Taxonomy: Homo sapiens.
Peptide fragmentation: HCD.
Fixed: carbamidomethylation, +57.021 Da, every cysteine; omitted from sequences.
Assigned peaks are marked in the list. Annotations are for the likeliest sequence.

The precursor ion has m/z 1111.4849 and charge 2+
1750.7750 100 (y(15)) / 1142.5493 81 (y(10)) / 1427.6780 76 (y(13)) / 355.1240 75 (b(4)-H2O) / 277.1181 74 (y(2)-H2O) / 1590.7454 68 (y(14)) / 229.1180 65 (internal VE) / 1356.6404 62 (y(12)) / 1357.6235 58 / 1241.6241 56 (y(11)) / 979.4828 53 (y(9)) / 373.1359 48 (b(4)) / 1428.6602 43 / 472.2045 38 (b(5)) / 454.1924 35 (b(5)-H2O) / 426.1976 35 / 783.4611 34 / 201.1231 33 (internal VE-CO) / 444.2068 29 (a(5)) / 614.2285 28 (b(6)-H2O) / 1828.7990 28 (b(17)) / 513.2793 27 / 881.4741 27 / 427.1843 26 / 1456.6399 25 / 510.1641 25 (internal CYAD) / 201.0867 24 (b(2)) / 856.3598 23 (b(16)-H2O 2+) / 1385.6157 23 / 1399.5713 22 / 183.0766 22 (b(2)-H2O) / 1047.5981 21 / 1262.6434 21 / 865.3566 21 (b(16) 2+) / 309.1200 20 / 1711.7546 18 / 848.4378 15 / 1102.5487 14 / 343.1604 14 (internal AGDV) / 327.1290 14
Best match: EAGDVCYADVYRDGTGVVEF
Confidence in the match: 99%
Other contenders: -
Mods: only the fixed ones; Calculated monoisotopic mass: 2220.9634 Da; Source protein: Serine/arginine-rich splicing factor 1 (SRSF1, Q07955); Position in protein: 143-162; Organism: Homo sapiens; Precursor neutral mass: 2220.955 Da; Stretches of unproven order: E1-A2, G3-D4, R12-G16, V18-F20